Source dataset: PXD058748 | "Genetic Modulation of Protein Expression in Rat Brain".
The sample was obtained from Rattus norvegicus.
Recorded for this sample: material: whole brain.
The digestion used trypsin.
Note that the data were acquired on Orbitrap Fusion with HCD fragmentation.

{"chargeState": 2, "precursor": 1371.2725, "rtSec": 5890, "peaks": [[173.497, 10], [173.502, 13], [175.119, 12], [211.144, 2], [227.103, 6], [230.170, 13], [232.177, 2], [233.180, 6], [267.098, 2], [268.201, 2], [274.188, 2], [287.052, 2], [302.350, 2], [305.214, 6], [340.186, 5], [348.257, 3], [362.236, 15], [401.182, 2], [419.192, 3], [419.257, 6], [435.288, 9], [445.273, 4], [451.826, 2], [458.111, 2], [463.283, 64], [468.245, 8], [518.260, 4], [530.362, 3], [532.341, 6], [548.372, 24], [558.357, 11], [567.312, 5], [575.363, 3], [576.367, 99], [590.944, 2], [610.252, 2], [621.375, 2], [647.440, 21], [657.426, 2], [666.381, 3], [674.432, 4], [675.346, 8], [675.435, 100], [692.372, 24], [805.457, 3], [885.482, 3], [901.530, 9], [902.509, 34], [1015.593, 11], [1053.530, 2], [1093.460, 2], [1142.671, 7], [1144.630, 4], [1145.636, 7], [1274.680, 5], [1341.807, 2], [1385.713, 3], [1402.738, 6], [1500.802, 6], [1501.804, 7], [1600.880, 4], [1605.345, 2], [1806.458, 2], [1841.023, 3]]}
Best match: [+304.2071]-GTIVPELQVVQEEIPIPSSFVR (very high)
Theoretical neutral mass: 2740.5336 Da
Error: -1.1 ppm
Share of listed intensity explained: 81%
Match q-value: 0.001
Observed mass: 2740.530 Da
Matched peaks:
675.435,b4
576.367,b3
463.283,b2
902.509,y8
548.372,a3
692.372,y6
647.440,a4
362.236,b1
175.119,y1
558.357,b3-18
1015.593,y9
901.530,b6
435.288,a2
468.245,internal-PELQ
675.346,y6-17
1142.671,b8
1501.804,y13 iso1
305.214,cleaved tag
227.103,internal-PE
1500.802,y13
567.312,internal-PELQV
340.186,internal-PEL
445.273,b2-18
518.260,internal-PSSFV
1144.630,y10
419.192,internal-PSSF
885.482,y8-17
805.457,y7
666.381,internal-PELQVV
1841.023,y16
274.188,y2
657.426,b4-18
211.144,internal-IP